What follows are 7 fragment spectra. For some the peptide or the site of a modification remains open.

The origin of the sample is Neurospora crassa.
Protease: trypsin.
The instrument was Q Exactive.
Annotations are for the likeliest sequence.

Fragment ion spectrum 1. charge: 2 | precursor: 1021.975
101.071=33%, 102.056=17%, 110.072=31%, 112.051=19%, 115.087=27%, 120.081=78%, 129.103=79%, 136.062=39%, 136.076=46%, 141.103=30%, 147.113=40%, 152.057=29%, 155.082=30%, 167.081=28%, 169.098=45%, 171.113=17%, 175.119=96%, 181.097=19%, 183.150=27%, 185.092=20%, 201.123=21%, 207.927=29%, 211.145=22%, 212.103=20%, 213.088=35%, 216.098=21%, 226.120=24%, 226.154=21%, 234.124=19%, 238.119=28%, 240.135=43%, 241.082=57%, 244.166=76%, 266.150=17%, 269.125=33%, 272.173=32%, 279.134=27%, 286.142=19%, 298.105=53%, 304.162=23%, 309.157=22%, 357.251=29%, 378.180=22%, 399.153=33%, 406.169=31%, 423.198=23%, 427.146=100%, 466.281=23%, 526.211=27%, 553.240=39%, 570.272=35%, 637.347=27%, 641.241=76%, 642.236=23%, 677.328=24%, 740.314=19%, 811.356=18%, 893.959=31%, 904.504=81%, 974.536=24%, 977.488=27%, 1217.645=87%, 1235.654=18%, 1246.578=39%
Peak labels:
| m/z | ion |
|---|---|
| 175.119 | y1 +R |
| 272.173 | y2 +P |
| 466.281 | y4 +PP |
| 637.347 | y7 +GGG |
| 904.504 | y10 +PGL |
| 1217.645 | y13-H3PO4 |
| 893.959 | y19-H3PO4(2+) |
| 238.119 | b3-H2O |
| 212.103 | internal GPG |
| 269.125 | internal PGN |
| 309.157 | internal PGPG |
| 423.198 | internal PGPGN |
| 570.272 | internal PGPGNF |
| 120.081 | imm. F |
Match: GTPGPGNFPFS[Phospho]PGLGGGPPPR
Chance of being right: 90%
Order not shown by the fragments: G1-S11, P12-L14

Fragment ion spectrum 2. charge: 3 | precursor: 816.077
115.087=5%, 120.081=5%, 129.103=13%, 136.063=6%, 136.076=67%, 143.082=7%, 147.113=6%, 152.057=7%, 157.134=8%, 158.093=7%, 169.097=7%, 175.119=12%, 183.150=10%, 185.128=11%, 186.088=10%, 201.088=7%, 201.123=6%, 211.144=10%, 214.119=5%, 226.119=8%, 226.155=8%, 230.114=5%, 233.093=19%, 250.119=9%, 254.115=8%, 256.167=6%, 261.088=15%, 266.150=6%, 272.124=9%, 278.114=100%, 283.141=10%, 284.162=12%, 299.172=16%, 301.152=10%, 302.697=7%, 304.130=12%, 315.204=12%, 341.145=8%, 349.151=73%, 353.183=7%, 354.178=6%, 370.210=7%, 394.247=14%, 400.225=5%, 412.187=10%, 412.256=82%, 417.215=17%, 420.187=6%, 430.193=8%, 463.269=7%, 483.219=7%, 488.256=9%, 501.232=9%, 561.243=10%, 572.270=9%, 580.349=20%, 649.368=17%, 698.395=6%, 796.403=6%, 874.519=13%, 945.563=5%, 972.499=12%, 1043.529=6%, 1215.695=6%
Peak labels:
| m/z | ion |
|---|---|
| 147.113 | y1 +K |
| 315.204 | y3 +PA |
| 412.256 | y4 +P |
| 580.349 | y6 +PA |
| 972.499 | y9 +PKS[Phospho] |
| 1043.529 | y10 +A |
| 278.114 | b2 +YN |
| 349.151 | b3 +A |
| 129.103 | y1-H2O |
| 201.123 | y2-NH3 |
| 394.247 | y4-H2O |
| 649.368 | y7-H3PO4 |
| 874.519 | y9-H3PO4 |
| 1215.695 | y13-H3PO4 |
| 261.088 | b2-NH3 |
| 250.119 | a2 |
| 115.087 | internal AA-CO |
| 143.082 | internal AA |
| 157.134 | internal AL-CO |
| 158.093 | internal NA-CO |
| 169.097 | internal AP |
| 185.128 | internal AL |
| 186.088 | internal NA |
| 201.088 | internal AE |
| 214.119 | internal AAA |
| 226.155 | internal PK |
| 230.114 | internal SAA |
| 254.115 | internal AAE-H2O |
| 256.167 | internal ALA |
| 266.150 | internal PAP |
| 272.124 | internal AAE |
| 299.172 | internal NAL |
| 301.152 | internal SAAA |
| 370.210 | internal NALA |
| 561.243 | internal PKS[Phospho]PA |
| 136.076 | imm. Y |
Match: YNALAAESAAAVAQAAPKS[Phospho]PAPPAK via the M+1 peak
Chance of being right: 90%
Order not shown by the fragments: Y1-N2, L4-A15, P17-S19, P20-A21, P23-A24

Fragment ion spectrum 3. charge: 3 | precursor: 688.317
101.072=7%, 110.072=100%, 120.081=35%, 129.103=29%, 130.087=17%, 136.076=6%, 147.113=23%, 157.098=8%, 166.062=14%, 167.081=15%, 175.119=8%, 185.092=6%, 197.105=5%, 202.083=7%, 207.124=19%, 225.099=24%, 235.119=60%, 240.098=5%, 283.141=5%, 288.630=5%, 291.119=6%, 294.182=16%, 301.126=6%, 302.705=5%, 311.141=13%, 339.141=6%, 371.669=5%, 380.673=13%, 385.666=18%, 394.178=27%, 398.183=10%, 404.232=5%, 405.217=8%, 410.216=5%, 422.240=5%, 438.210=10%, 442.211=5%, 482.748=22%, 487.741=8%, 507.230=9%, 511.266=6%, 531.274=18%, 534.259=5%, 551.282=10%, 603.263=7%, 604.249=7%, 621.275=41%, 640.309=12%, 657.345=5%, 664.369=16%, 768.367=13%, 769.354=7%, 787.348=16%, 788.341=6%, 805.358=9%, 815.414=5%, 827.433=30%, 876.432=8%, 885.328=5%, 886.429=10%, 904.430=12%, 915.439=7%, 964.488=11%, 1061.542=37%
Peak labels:
| m/z | ion |
|---|---|
| 147.113 | y1 +K |
| 294.182 | y2 +F |
| 422.240 | y3 +Q |
| 551.282 | y4 +E |
| 664.369 | y5 +L |
| 827.433 | y6 +Y |
| 964.488 | y7 +H |
| 482.748 | y7(2+) |
| 1061.542 | y8 +P |
| 531.274 | y8(2+) |
| 225.099 | b2 +HS |
| 339.141 | b3 +N |
| 438.210 | b4 +V |
| 129.103 | y1-H2O |
| 130.087 | y1-NH3 |
| 404.232 | y3-H2O |
| 405.217 | y3-NH3 |
| 534.259 | y4-NH3 |
| 507.230 | b5-H3PO4 |
| 621.275 | b6-H3PO4 |
| 805.358 | b8-H3PO4 |
| 885.328 | b8-H2O |
| 904.430 | b9-H3PO4 |
| 197.105 | a2 |
| 410.216 | a4 |
| 157.098 | internal PS-CO |
| 167.081 | internal PS-H2O |
| 185.092 | internal PS |
| 202.083 | internal SN |
| 207.124 | internal PH-CO |
| 235.119 | internal PH |
| 398.183 | internal PHY |
| 511.266 | internal PHYL |
| 640.309 | internal PHYLE |
| 768.367 | internal PHYLEQ |
| 101.072 | imm. Q |
| 110.072 | imm. H |
| 120.081 | imm. F |
| 136.076 | imm. Y |
Match: HSNVS[Phospho]NPSVPHYLEQFK
Chance of being right: 95%
Order not shown by the fragments: H1-S2, S5-V9

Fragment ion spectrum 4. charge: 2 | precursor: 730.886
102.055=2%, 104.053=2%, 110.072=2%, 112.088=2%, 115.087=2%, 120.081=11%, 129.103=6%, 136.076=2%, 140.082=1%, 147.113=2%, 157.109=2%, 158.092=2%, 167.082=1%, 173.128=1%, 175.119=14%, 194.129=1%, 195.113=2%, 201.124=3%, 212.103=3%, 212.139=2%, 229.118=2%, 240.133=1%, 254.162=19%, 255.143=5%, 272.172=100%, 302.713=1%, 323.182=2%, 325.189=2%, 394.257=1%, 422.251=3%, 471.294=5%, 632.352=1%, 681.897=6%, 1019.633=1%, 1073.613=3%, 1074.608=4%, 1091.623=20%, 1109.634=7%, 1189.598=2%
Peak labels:
| m/z | ion |
|---|---|
| 175.119 | y1 +R |
| 272.172 | y2 +P |
| 254.162 | b2 +RP |
| 1189.598 | b10 |
| 157.109 | y1-H2O |
| 158.092 | y1-NH3 |
| 255.143 | y2-NH3 |
| 1109.634 | y10-H3PO4 |
| 323.182 | b3-H3PO4 |
| 422.251 | b4-H3PO4 |
| 1091.623 | b10-H3PO4 |
| 681.897 | p-H3PO4(2+) |
| 102.055 | imm. E |
| 112.088 | imm. R-NH3 |
Match: RPS[Phospho]VAIIKEDPR
Chance of being right: 90%
Order not shown by the fragments: R1-P2, S3-D10

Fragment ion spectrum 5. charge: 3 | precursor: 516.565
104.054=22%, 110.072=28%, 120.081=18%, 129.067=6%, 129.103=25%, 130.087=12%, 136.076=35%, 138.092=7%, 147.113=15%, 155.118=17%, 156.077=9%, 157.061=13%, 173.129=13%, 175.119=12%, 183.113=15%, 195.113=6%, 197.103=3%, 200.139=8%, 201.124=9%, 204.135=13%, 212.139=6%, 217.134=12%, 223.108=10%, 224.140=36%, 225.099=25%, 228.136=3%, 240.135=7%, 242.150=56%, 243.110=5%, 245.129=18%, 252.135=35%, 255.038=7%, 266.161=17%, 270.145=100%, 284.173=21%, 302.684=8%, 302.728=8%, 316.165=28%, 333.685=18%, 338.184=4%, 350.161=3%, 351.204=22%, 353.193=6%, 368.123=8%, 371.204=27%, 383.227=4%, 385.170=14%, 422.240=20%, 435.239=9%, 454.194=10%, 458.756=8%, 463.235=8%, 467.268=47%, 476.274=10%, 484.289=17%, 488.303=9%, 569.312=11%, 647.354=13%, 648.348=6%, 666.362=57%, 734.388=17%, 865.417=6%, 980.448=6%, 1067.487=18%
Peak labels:
| m/z | ion |
|---|---|
| 147.113 | y1 +K |
| 284.173 | y2 +H |
| 371.204 | y3 +S |
| 484.289 | y4 +L |
| 647.354 | y5 +Y |
| 734.388 | y6 +S |
| 980.448 | y8 +DM |
| 1067.487 | y9 +S |
| 201.124 | b2 +IS |
| 368.123 | b3 +S[Phospho] |
| 129.103 | y1-H2O |
| 130.087 | y1-NH3 |
| 266.161 | y2-H2O |
| 353.193 | y3-H2O |
| 467.268 | y4-NH3 |
| 183.113 | b2-H2O |
| 270.145 | b3-H3PO4 |
| 383.227 | b4-H3PO4 |
| 173.129 | a2 |
| 197.103 | internal SH-CO |
| 225.099 | internal SH |
| 255.038 | internal SS[Phospho] |
| 338.184 | internal LSH |
| 104.054 | imm. M |
| 110.072 | imm. H |
| 136.076 | imm. Y |
Match: ISS[Phospho]ISDMSYLSHK
Chance of being right: 50%
Alternatives: IS[Phospho]SISDMSYLSHK, 45%
Localization is not certain.

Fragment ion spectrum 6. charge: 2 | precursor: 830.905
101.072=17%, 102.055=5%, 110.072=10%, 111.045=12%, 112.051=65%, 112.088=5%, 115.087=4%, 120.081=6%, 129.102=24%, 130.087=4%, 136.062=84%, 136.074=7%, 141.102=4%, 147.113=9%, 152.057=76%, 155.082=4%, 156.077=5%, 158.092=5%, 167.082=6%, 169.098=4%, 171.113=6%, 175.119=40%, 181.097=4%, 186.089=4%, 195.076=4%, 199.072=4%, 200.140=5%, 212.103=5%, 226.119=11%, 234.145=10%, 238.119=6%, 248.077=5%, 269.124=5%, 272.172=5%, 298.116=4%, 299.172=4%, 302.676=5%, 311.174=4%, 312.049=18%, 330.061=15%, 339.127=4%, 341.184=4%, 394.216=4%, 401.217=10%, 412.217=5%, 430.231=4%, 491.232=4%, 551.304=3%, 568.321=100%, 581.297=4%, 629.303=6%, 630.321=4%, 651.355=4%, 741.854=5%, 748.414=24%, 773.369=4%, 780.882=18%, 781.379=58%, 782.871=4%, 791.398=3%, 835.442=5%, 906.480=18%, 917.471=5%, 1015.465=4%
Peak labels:
| m/z | ion |
|---|---|
| 175.119 | y1 +R |
| 568.321 | y5 |
| 171.113 | b2 +LG |
| 299.172 | b3 +Q |
| 158.092 | y1-NH3 |
| 551.304 | y5-NH3 |
| 651.355 | y6-H2O |
| 748.414 | y7-H2O |
| 835.442 | y8-H3PO4 |
| 906.480 | y9-H3PO4 |
| 101.072 | imm. Q |
| 112.088 | imm. R-NH3 |
Match: LGQGTSIAS[Phospho]PTPPAQR
Chance of being right: 50%
Alternatives: LGQGTSIASPT[Phospho]PPAQR, 40%
Localization is not certain.

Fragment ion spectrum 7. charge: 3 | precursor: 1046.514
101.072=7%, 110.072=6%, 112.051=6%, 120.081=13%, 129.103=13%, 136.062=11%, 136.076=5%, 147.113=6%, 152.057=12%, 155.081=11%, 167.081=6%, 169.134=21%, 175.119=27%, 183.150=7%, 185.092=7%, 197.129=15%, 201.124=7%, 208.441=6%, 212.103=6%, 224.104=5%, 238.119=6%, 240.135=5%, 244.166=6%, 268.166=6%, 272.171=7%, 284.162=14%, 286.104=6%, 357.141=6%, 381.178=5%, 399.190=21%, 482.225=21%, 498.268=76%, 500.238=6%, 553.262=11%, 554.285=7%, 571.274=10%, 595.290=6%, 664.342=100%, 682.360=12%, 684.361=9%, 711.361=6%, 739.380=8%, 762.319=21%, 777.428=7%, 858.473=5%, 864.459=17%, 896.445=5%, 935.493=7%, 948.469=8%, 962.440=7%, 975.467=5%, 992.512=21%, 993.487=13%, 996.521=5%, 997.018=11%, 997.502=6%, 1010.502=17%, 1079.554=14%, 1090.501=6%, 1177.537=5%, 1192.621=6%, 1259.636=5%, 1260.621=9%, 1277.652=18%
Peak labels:
| m/z | ion |
|---|---|
| 175.119 | y1 +R |
| 498.268 | y4 +PPE |
| 762.319 | y6 +PS[Phospho] |
| 962.440 | y8 +SL |
| 1090.501 | y10 +GA |
| 1177.537 | y11 +S |
| 185.092 | b2 +SP |
| 711.361 | b8 |
| 896.445 | b10 +NA |
| 1010.502 | b11 +N |
| 1277.652 | b14 +PGL |
| 664.342 | y6-H3PO4 |
| 777.428 | y7-H3PO4 |
| 864.459 | y8-H3PO4 |
| 935.493 | y9-H3PO4 |
| 992.512 | y10-H3PO4 |
| 1079.554 | y11-H3PO4 |
| 1192.621 | y12-H3PO4 |
| 167.081 | b2-H2O |
| 1259.636 | b14-H2O |
| 1260.621 | b14-NH3 |
| 155.081 | internal PG |
| 169.134 | internal PV-CO |
| 197.129 | internal PV |
| 201.124 | internal LS |
| 212.103 | internal NP |
| 268.166 | internal PGL |
| 284.162 | internal PVS |
| 399.190 | internal PVSD |
| 500.238 | internal PVSDT |
| 571.274 | internal PVSDTA |
Match: SPSPGTLANANPGLPVSDTALSGASLPS[Phospho]PPER
Chance of being right: 90%
Order not shown by the fragments: S1-P2, S3-A8, N9-A10, P12-L14, P15-L21, G23-A24, S25-L26, P27-S28, P29-E31